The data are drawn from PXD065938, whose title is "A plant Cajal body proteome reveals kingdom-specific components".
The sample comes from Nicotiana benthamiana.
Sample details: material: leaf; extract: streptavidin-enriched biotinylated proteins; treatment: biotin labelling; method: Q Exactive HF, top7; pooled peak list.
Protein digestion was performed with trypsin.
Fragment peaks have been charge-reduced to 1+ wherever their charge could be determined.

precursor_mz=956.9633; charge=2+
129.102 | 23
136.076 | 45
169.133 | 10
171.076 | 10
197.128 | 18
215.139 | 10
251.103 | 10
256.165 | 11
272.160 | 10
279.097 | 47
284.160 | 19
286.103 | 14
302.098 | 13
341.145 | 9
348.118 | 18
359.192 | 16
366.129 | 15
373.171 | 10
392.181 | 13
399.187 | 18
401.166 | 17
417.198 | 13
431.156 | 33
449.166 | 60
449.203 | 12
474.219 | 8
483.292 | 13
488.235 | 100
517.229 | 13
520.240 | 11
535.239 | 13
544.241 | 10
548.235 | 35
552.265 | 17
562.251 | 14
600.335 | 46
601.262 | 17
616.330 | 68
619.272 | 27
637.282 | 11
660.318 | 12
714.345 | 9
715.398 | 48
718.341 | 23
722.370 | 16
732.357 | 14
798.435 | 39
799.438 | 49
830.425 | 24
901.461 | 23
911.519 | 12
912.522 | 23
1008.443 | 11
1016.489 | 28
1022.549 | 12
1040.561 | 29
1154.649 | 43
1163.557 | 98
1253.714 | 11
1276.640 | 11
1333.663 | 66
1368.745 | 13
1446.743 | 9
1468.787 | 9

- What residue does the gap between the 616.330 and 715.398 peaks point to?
  Measured gap 99.068 versus residue mass 99.068: a match to valine (V).

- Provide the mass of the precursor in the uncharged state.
  Multiplying (m/z − 1.00728) by 2 gives a neutral mass of 1911.912 Da.

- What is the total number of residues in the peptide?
  Residues: 18.

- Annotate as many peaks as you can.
  y5	488.235
y6 +K	616.330
y7 +V	715.398
y8 +D	830.425
y9 +A	901.461
y10 +D	1016.489
y11 +F	1163.557
y12 +I	1276.640
y13 +G	1333.663
y14 +L	1446.743
b2 +YD	279.097
b3 +S	366.129
b6 +TLG	637.282
y4-H2O	373.171
b3-H2O	348.118
b4-H2O	449.166
b5-H2O	562.251
b6-H2O	619.272
b7-H2O	732.357
a2	251.103
int PV-CO	169.133
int PV	197.128
int TL	215.139
int TLG	272.160
int DAD	302.098
int STLG	359.192
int DADV	401.166
int DSTL	417.198
immonium Y	136.076

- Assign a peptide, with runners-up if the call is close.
  YDSTLGIFDADVKPVGTD
Probability correct: 99%

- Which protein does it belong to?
  Glyceraldehyde-3-phosphate dehydrogenase A, chloroplastic (GAPA, P09043, Nicotiana tabacum), residues 104 to 121; number of other genes with the same peptide: 3.